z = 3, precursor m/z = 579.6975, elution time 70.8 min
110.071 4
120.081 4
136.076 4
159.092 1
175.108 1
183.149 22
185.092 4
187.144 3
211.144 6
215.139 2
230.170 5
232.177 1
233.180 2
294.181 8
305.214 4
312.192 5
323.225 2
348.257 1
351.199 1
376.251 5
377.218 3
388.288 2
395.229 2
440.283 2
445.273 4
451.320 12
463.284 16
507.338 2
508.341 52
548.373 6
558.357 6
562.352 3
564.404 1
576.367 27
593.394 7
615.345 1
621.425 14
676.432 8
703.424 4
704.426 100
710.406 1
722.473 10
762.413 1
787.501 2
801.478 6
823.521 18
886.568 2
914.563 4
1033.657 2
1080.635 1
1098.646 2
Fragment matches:
mz,ion
451.320,y1 +K(tmtpro)
508.341,y2 +G
621.425,y3 +L
722.473,y4 +T
823.521,y5 +T
1033.657,y7 +PI
376.251,b1 +(tmtpro)-A
463.284,b2 +S
576.367,b3 +L
704.426,b4 +Q
801.478,b5 +P
914.563,b6 +I
445.273,b2-H2O
558.357,b3-H2O
1098.646,b8-H2O
348.257,a1
548.373,a3
676.432,a4
886.568,a6
183.149,internal PI-CO
187.144,internal IT-CO
211.144,internal PI
215.139,internal IT
294.181,internal PIT-H2O
312.192,internal PIT
305.214,tag ion
Candidate: (tmtpro)-ASLQPITTLGK(tmtpro)
Confidence: 99%
Mods: a TMTpro tag on the N-terminus and a TMTpro tag on K11
Molecular formula: C66[13C]14H139N15[15N]4O22
Error: +0.8 ppm
Bonds covered: 10 of 10
Neutral mass: 1736.071 Da
Residues whose order the peaks leave open: none

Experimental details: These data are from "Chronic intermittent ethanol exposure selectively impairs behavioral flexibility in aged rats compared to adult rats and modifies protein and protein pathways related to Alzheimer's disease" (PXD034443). This sample is of Rattus norvegicus origin. Recorded for this sample: material: hippocampus; time: young adult (8 weeks old at start); tmt mix: ethanol gavage and water gavage rats; fraction: 16. Proteins were cut into peptides with trypsin. Tandem mass spectra were obtained on Q Exactive HF.